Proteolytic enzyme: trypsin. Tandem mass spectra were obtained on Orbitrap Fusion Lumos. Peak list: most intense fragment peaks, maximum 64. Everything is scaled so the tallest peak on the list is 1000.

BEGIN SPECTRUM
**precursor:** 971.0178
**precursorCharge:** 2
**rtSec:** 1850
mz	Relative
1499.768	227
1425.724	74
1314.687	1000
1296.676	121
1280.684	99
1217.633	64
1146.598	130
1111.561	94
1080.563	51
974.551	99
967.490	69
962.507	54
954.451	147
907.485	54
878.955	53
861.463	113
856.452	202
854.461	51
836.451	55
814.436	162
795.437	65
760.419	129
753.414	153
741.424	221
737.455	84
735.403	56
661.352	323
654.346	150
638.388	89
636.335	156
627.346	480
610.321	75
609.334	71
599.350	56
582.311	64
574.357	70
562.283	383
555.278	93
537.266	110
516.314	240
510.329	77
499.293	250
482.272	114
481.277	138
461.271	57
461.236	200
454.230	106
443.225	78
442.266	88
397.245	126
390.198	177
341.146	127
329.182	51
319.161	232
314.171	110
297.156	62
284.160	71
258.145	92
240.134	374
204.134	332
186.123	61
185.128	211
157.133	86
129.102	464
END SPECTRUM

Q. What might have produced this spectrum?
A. LAEKGQPAGDLTVVTAADGK - 99%

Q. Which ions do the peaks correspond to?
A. 129.102 y1-H2O | 157.133 a2 | 185.128 b2 | 186.123 y2-H2O | 204.134 y2 | 240.134 internal-EK-H2O | 258.145 internal-EK | 297.156 internal-QPA | 314.171 b3 | 319.161 y3 | 329.182 internal-AEK | 341.146 internal-PAGD | 390.198 y4 | 442.266 b4 | 443.225 y5-H2O | 454.230 internal-PAGDL | 461.236 y5 | 481.277 b5-H2O | 555.278 internal-PAGDLT | 562.283 y6 | 582.311 b12-H2O(2+) | 599.350 a6 | 609.334 b6-H2O | 610.321 b6-NH3 | 627.346 b6 | 661.352 y7 | 760.419 y8 | 795.437 b8 | 814.436 y17(2+) | 861.463 y9 | 878.955 y18(2+) | 962.507 precursor-NH3(2+) | 967.490 b10 | 974.551 y10 | 1080.563 b11 | 1146.598 y12 | 1217.633 y13 | 1280.684 b13 | 1296.676 y14-H2O | 1314.687 y14 | 1425.724 y15-NH3 | 1499.768 y16

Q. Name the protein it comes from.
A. Beta-galactosidase (CTM59_04480, A0A1P8JML9), residues 65 to 84; number of other genes with the same peptide: 10.